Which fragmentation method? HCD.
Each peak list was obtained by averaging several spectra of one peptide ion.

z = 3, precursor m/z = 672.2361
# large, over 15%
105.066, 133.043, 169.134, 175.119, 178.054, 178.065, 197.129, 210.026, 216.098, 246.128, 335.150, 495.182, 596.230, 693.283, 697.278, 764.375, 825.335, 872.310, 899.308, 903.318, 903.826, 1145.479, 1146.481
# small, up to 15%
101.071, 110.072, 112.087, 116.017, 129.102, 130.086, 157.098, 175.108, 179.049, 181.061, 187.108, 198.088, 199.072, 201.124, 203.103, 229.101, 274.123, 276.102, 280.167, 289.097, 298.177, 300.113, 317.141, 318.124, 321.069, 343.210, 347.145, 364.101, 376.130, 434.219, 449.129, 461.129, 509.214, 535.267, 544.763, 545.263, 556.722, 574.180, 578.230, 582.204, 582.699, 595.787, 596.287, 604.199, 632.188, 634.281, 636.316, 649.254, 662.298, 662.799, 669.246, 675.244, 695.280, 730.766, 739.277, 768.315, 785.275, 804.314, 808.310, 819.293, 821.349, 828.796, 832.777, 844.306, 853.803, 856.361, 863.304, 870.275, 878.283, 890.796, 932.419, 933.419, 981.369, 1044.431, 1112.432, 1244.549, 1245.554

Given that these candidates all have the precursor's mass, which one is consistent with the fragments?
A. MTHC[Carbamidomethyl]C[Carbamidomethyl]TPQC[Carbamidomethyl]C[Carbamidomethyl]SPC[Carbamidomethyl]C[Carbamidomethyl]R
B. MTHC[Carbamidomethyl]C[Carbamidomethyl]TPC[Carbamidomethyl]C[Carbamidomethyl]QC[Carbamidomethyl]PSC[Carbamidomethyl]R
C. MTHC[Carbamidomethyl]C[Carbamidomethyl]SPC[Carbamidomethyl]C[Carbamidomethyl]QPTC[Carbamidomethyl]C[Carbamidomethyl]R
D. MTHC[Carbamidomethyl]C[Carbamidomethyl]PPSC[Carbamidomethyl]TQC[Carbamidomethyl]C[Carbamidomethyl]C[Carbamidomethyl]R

Selected: C, MTHC[Carbamidomethyl]C[Carbamidomethyl]SPC[Carbamidomethyl]C[Carbamidomethyl]QPTC[Carbamidomethyl]C[Carbamidomethyl]R. Matched b and y ion counts: 3 for A, 2 for B, 8 for C and 3 for D.

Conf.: very high, 99%
Assigned peaks: 175.119 -> y1 | 335.150 -> y2 | 495.182 -> y3 | 596.230 -> y4 | 693.283 -> y5 | 347.145 -> y5^2 | 821.349 -> y6 | 981.369 -> y7 | 317.141 -> y2-H2O | 318.124 -> y2-NH3 | 804.314 -> y6-NH3 | 449.129 -> internal-C[Carbamidomethyl]C[Carbamidomethyl]Q | 101.071 -> imm(Q) | 110.072 -> imm(H) | 112.087 -> imm(R-NH3) | 133.043 -> imm(C(cam))